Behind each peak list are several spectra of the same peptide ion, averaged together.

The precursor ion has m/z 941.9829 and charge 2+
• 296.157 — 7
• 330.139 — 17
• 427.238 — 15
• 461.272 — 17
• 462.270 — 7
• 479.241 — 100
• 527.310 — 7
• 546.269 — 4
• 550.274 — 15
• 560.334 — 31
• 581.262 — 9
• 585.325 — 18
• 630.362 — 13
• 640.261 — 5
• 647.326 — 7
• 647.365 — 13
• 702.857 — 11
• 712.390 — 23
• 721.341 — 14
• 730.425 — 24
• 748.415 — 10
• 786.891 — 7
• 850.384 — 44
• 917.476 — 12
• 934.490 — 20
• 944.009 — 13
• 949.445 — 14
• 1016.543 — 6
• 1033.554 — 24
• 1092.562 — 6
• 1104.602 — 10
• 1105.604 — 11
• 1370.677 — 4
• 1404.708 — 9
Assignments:
y_4+ 479.241
y_5+ +A 550.274
y_8+ +AND 850.384
y_9+ +V 949.445
b_4+ 461.272
b_5+ +V 560.334
b_6+ +S 647.365
b_7+ +T 748.415
b_8+ +W 934.490
b_9+ +V 1033.554
b_10+ +A 1104.602
b_13+ +NDA 1404.708
b_4+ 13C 462.270
b_10+ 13C 1105.604
Peptide candidates: {"ILYAVSTWVANDAPSYI": "99%"}
PTMs: none
Molecular formula: C89H131N19O26
Intensity explained: 59%
Bond coverage: 9 of 16
Order not fixed by the main ion series: I1-A4, N11-D12, P14-I17

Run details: The biological material was derived from Zea mays. The spectra were recorded with CID fragmentation.